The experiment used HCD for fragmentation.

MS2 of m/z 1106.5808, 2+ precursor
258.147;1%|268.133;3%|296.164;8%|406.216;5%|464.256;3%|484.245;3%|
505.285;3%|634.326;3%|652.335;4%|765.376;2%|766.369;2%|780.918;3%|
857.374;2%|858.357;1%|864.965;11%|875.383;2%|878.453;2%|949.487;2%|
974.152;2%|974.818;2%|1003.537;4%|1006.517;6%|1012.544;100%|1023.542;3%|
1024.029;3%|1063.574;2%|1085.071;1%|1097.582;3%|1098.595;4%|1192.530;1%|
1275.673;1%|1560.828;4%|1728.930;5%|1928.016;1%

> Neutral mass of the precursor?
The m/z less the proton mass (1.00728), all multiplied by 2, is 2211.147 Da.

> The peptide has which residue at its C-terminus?
The residue is lysine (K).

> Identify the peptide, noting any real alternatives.
* STPPTPAPTSGIVGALMEVMQK: almost certain

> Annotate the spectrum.
* 258.147 = a3
* 268.133 = b3-H2O
* 296.164 = internal-TPP
* 406.216 = y3
* 464.256 = internal-PPTPA
* 484.245 = b5
* 505.285 = y4
* 634.326 = y5
* 652.335 = b7
* 765.376 = y6
* 780.918 = y15(2+)
* 864.965 = y17(2+)
* 878.453 = y7
* 949.487 = y8
* 1003.537 = y20-H2O(2+)
* 1006.517 = y9
* 1012.544 = y20(2+)
* 1097.582 = p-H2O(2+)
* 1275.673 = y12
* 1560.828 = y15
* 1728.930 = y17

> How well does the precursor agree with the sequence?
Against the calculated m/z of 1106.5712, the error is +8.6 ppm.